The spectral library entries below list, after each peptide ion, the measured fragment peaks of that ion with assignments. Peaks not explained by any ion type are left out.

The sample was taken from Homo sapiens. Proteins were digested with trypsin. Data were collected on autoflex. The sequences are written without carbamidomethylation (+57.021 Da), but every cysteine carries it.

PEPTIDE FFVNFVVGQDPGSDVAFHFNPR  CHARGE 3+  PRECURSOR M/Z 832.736
267.149 8 y4^2
295.143 22 b2
361.188 11 int(FVN)
394.211 14 b3
460.253 9 int(VNFV)
491.228 7 b4-NH3
494.257 7 y8^2
508.257 18 b4
627.330 17 a5
638.298 15 b5-NH3
655.323 38 b5
672.326 40 y12^2
726.392 10 a6
729.840 26 y13^2
737.364 15 b6-NH3
754.391 60 b6
793.875 10 y14^2
794.370 14 y14^2 iso1
817.409 7 y6
822.382 100 y15^2
827.069 17 precursor-NH3^3
827.403 31 precursor-NH3^3 iso1
836.432 14 b7-NH3
853.457 26 b7
871.913 77 y16^2
888.444 7 y7
912.936 6 y17-NH3^2
921.449 55 y17^2
994.981 26 y18^2
1052.005 41 y19^2
1101.541 16 y20^2
How sure: firm

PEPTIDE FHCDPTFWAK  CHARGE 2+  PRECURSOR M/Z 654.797
285.132 38 b2
404.227 36 y3
532.249 17 int(PTFW)
551.293 11 y4
560.187 68 b4
581.258 66 y9^2
740.278 15 b6-H2O
749.397 88 y6
758.289 18 b6
864.423 35 y7
905.364 38 b7
1024.453 100 y8
How sure: firm

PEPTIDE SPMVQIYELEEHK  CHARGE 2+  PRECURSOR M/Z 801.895
515.260 30 a5
543.258 100 b5
644.328 32 y10^2
655.343 25 y5
656.340 64 b6
784.374 21 y6
947.445 76 y7
1060.550 19 y8
1188.586 54 y9
How sure: firm

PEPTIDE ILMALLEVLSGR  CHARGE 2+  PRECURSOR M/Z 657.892
227.175 15 b2
232.140 11 y2
358.211 29 b3
429.252 34 b4
432.253 14 y4
531.323 24 y5
542.347 12 b5
660.363 100 y6
755.447 16 y7-H2O
773.449 66 y7
886.539 41 y8
957.578 35 y9
1088.613 76 y10
How sure: firm